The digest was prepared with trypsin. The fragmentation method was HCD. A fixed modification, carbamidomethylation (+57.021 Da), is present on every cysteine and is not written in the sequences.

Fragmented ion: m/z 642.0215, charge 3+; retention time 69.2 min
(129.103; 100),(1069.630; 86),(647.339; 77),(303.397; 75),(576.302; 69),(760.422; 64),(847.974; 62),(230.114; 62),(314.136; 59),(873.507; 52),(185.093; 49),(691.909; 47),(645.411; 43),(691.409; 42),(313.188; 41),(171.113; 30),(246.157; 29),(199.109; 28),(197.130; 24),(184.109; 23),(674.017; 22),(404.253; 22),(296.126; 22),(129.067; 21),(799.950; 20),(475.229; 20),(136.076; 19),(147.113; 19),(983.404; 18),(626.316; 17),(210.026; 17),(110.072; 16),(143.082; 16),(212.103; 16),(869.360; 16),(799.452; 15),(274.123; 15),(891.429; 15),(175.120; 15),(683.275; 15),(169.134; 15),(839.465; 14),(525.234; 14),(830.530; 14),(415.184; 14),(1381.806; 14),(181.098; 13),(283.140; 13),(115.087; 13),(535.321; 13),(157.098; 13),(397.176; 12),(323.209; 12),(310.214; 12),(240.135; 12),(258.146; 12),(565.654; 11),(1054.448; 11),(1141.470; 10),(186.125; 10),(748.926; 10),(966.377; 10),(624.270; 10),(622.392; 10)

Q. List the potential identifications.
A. GATPTDPSKPVLLAGDKEK
Probability: 99%

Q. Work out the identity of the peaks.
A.
b2: 129.067
y1-H2O: 129.103
y1: 147.113
int PS-CO: 157.098
int PV-CO: 169.134
int TP-CO: 171.113
int TP-H2O: 181.098
int PS: 185.093
int PV: 197.130
int TP: 199.109
b3-H2O: 212.103
b3: 230.114
y2-H2O: 258.146
int PTD-H2O: 296.126
int PVL: 310.214
int PSK: 313.188
int PTD: 314.136
y3: 404.253
int TPTD: 415.184
b6-H2O: 525.234
y10^2: 535.321
y16^3: 565.654
y5: 576.302
int PSKPVL: 622.392
int PTDPSK: 626.316
y6: 647.339
y13^2: 691.409
y13^2+i: 691.909
y14^2: 748.926
y7: 760.422
y15^2: 799.452
y15^2+i: 799.950
y16-NH3^2: 839.465
y16^2: 847.974
y8: 873.507
y10: 1069.630
y13: 1381.806